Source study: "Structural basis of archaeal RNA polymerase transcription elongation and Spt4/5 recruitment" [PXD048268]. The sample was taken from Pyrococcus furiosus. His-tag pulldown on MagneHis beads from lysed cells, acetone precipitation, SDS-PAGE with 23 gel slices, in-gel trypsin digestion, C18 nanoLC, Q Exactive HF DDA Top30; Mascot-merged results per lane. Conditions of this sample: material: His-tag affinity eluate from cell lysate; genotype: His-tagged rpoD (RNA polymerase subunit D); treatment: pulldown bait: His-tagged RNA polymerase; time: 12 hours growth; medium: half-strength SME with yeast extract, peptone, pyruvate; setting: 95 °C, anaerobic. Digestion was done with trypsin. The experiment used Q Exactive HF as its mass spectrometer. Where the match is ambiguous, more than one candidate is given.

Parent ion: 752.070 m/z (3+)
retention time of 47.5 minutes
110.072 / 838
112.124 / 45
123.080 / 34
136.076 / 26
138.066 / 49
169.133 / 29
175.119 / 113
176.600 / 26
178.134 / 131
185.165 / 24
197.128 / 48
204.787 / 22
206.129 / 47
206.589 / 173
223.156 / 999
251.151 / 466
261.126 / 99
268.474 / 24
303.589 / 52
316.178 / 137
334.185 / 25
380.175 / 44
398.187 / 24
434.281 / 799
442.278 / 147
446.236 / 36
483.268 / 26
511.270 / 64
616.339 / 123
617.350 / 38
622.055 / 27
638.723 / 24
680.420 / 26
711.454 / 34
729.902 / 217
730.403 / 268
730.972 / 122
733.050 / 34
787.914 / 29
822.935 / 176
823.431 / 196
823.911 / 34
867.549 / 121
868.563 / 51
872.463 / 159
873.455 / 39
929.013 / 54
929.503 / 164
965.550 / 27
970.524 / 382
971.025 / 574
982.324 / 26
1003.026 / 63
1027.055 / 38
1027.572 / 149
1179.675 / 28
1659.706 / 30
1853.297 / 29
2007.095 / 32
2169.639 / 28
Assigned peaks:
y1 +R 175.12
y4 +PIG 442.28
y8 867.55
y8++ 434.28
y13++ 729.90
y15++ +AD 822.94
y16++ +V 872.46
y17++ +L 929.01
b2 +HI 251.15
b3 +M(+15.99) 398.19
b4 +L 511.27
y6-NH3 680.42
y9-NH3 965.55
y11-NH3 1179.68
b3-CH4SO 334.19
b3-H2O 380.18
b18-H2O++ 1003.03
a2 223.16
int IM(+15.99) 261.13
imm(H) 110.07
y13++ M+1 730.40
y15++ M+1 823.43
Plausible peptides:
1. HIM(+15.99)LVADMMTLDGIVRPIGR 0.90
Chemical formula: C97H168N28O27S3
Intensity explained: 63%
Backbone bonds with an ion: 8 of 19
Source protein: DNA-directed RNA polymerase subunit Rpo1C (rpo1C, Q8U0M5)
Location: 306-325
Organism: Pyrococcus furiosus
Observed mass: 2253.188 Da